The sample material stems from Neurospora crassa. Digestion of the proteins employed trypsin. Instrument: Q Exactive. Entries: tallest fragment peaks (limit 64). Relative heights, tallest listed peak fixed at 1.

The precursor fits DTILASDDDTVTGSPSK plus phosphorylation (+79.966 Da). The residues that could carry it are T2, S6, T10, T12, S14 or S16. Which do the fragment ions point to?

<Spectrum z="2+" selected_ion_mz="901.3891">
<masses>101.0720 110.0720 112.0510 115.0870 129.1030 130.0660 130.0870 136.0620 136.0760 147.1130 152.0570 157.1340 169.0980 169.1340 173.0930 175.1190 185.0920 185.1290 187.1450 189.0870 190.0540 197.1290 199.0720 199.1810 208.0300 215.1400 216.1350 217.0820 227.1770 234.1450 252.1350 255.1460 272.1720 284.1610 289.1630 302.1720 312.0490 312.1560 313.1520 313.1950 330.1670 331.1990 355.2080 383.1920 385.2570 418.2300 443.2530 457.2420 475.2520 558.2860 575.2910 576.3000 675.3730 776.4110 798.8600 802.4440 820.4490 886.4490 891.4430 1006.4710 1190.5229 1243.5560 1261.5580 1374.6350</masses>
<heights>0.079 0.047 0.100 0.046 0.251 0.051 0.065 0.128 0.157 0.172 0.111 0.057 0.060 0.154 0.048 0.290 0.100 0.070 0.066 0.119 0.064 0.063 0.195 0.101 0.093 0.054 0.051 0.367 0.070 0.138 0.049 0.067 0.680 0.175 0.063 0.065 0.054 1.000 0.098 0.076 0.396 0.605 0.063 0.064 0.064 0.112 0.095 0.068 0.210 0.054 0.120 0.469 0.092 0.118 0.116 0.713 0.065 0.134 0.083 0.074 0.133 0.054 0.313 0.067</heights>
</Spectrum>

b2 at 217.0820, b3 at 330.1670 and b4 at 443.2530 can be matched with the modification on S6, but not with it on T2. Evidence: y8 at 776.4110, y9 at 891.4430 and y10 at 1006.4710. Fits S6. Does not fit T10. Agreement with y6 at 576.3000, y7 at 675.3730 and y8 at 776.4110 is found for S6 but not for T12. It is on S6, making the peptide DTILAS(ph)DDDTVTGSPSK.

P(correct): 99%
Labelled peaks: 129.1030: y1-H2O | 130.0870: y1-NH3 | 147.1130: y1 | 157.1340: LA-CO internal | 185.0920: SP internal | 185.1290: LA internal | 187.1450: TI-CO internal | 189.0870: a2 | 197.1290: TI-H2O internal | 199.0720: b2-H2O | 199.1810: IL-CO internal | 215.1400: TI internal | 216.1350: y2-H2O | 217.0820: b2 | 227.1770: IL internal | 234.1450: y2 | 302.1720: a3 | 312.1560: b3-H2O | 330.1670: b3 | 331.1990: y3 | 418.2300: y4 | 443.2530: b4 | 457.2420: y5-H2O | 475.2520: y5 | 558.2860: y6-H2O | 576.3000: y6 | 675.3730: y7 | 776.4110: y8 | 891.4430: y9 | 1006.4710: y10 | 1190.5229: y12-H3PO4 | 1261.5580: y13-H3PO4 | 1374.6350: y14-H3PO4